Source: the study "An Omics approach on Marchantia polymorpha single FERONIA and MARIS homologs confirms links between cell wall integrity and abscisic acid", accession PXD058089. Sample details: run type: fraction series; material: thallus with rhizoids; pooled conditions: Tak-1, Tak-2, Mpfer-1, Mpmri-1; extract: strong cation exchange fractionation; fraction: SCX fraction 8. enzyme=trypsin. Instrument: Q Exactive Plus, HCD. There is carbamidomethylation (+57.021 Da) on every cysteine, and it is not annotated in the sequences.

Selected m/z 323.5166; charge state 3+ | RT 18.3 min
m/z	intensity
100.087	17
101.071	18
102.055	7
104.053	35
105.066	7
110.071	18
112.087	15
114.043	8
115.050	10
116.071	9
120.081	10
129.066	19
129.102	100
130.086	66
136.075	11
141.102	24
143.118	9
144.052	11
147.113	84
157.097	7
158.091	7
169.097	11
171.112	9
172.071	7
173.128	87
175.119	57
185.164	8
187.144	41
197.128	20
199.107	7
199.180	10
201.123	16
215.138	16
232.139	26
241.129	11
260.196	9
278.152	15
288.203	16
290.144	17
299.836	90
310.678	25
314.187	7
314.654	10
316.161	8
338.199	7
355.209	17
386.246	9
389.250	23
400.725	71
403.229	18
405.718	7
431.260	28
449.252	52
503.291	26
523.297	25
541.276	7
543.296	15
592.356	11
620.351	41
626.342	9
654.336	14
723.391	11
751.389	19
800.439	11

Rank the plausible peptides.
APTRPPAMK (very high, 99%)

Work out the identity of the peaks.
104.053: immonium M
112.087: immonium R-NH3
129.102: y1-H2O
130.086: y1-NH3
141.102: a2
147.113: y1
169.097: b2
278.152: y2
299.836: y8^3+
310.678: b6^2+
355.209: int PTR
400.725: y7^2+
449.252: y8^2+
523.297: b5
543.296: y5
592.356: a6
620.351: b6
800.439: y7